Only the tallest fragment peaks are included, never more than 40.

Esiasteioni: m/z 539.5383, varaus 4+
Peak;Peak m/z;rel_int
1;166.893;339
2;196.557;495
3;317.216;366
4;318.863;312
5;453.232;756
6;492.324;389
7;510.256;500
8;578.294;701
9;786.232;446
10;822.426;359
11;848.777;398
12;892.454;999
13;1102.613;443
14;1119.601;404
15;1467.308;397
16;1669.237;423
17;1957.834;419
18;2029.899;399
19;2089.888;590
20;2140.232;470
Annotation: 317.216: y3; 578.294: y5; 892.454: y8; 822.426: b8; 453.232: b9-H2O 2+; 510.256: b10-H2O 2+
Candidate peptides:
1) RAHGTGELTNLLNSIC[Carbamidomethyl]TAVK (confidence 60%)
Observed mass: 2154.124 Da

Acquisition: The sample material stems from Sparus aurata. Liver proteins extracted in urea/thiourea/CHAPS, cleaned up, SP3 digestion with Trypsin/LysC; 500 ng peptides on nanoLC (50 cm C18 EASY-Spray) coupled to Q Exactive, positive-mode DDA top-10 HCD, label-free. Proteolytic enzyme: trypsin. Spectra from Q Exactive.